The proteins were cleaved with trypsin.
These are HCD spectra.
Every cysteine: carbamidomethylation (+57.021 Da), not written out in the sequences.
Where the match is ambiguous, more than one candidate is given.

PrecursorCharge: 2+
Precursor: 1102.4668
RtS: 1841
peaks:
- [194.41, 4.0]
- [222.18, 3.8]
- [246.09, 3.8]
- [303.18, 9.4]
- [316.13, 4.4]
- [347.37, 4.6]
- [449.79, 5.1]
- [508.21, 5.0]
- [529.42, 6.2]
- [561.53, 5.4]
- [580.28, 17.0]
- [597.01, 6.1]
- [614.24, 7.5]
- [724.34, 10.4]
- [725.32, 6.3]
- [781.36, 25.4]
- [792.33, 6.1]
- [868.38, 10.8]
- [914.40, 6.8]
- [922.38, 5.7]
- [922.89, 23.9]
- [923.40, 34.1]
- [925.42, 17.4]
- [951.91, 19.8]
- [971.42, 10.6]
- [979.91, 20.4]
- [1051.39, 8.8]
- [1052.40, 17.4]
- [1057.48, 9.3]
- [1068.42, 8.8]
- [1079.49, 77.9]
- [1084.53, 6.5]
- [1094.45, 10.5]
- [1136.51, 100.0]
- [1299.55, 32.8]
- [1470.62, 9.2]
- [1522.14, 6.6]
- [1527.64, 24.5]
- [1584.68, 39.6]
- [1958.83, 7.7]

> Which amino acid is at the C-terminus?
Arginine, i.e. R.

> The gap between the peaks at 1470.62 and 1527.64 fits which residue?
The observed gap, 57.02, agrees with the residue mass of glycine (G), 57.02.

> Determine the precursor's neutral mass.
Using (m/z − 1.00728) × 2, the mass is 2202.919 Da.

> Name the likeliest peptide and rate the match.
1. NMGGPYGGGNYGPGGSGGSGGYGGR[+14.0157] (near certain)

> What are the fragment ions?
246.09 b2, 303.18 y3, 580.28 y6, 724.34 y8, 781.36 y9, 868.38 y10, 914.40 y21-NH3²⁺, 922.89 y21²⁺, 923.40 y21²⁺ isotope, 925.42 y11, 971.42 y23-NH3²⁺, 979.91 y23²⁺, 1051.39 b11-NH3, 1068.42 b11, 1079.49 y13, 1136.51 y14, 1299.55 y15, 1470.62 y17, 1527.64 y18, 1584.68 y19, 1958.83 y23

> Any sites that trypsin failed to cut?
It has none.